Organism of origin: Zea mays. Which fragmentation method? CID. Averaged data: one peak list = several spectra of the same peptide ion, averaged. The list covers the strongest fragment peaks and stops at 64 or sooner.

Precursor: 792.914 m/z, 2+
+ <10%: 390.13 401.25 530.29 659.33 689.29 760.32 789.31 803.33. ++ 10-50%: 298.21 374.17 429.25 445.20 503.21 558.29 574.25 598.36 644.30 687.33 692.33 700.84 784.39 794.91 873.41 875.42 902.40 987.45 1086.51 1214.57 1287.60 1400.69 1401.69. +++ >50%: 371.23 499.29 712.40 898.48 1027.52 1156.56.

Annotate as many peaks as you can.
371.23,y3 +PVR
499.29,y4 +Q
598.36,y5 +V
712.40,y6 +N
898.48,y7 +W
1027.52,y8 +E
1156.56,y9 +E
1287.60,y10 +M
644.30,y10^2+
1400.69,y11 +L
700.84,y11^2+
298.21,b3 +AIL
429.25,b4 +M
558.29,b5 +E
687.33,b6 +E
873.41,b7 +W
987.45,b8 +N
1086.51,b9 +V
1214.57,b10 +Q
692.33,y11-NH3^2+
401.25,a4
530.29,a5
659.33,a6
784.39,precursor-NH3^2+
374.17,internal LME
390.13,internal MEE
503.21,internal LMEE
1401.69,y11 13C

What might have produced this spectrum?
AILMEEWNVQPVR
P(correct): 0.99
Also possible: none

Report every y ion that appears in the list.
y3, y4, y5, y6, y7, y8, y9, y10 and y11.

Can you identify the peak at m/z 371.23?
At m/z 371.23: y3, corresponding to the last 3 residues (PVR), charge 1+.

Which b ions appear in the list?
b3, b4, b5, b6, b7, b8, b9 and b10.